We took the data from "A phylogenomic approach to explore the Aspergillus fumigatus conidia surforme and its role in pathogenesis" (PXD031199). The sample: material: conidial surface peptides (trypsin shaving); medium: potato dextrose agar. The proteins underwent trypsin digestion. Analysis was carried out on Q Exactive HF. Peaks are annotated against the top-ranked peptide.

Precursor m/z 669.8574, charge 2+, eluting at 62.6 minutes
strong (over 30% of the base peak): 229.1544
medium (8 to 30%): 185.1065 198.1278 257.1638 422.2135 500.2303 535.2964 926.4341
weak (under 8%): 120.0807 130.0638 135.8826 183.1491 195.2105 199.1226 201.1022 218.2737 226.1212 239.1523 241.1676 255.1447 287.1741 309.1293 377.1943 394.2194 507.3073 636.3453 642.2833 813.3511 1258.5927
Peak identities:
mz,ion
229.1544,y2 +PL
422.2135,b4
535.2964,b5 +L
926.4341,b8 +EFD
257.1638,a3
394.2194,a4
507.3073,a5
309.1293,int. NGH
120.0807,F immonium
Leading candidate: INGHLEFDLAPL 0.65 or other 0.35